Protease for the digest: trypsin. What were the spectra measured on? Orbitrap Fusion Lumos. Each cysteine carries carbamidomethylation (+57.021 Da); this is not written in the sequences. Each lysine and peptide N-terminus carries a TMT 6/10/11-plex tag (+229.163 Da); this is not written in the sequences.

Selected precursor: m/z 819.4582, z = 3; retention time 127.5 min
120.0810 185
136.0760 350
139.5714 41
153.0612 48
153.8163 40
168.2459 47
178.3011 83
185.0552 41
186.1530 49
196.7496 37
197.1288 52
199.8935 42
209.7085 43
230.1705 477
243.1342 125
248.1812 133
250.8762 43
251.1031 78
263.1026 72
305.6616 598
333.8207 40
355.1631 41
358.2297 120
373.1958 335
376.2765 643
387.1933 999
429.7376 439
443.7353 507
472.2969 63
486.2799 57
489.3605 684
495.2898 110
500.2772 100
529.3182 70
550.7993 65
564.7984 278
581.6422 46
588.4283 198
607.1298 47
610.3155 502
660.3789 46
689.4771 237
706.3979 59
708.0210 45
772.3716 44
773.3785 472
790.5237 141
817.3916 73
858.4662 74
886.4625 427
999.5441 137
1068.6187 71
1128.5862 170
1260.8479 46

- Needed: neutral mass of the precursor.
  Result 2455.353 Da; calc: (m/z − 1.00728) × 3.

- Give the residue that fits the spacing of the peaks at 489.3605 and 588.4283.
  The observed gap, 99.0678, agrees with the residue mass of valine (V), 99.0684.

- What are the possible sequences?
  {"QHDYIIEIFDYTTVLK": "near certain, 99%"}

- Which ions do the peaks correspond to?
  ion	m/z
b4++	387.1933
y2+	489.3605
y1+	376.2765
b3++	305.6616
b5++	443.7353
b3+	610.3155
tag ion	230.1705
b4+	773.3785
b5+	886.4625
immonium Y	136.0760
b7++	564.7984
y4+	689.4771
y3+	588.4283
immonium F	120.0810
b7+	1128.5862
y5+	790.5237
b6+	999.5441
internal IE	243.1342
b1+	358.2297
b2+	495.2898
b6++	500.2772
a5+	858.4662
internal FD	263.1026
y7+	1068.6187

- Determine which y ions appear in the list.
  y1, y2, y3, y4, y5 and y7.

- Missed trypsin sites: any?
  The peptide contains none.

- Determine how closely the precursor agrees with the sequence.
  Taking 819.4541 as the calculated m/z, the error equals +5.0 ppm.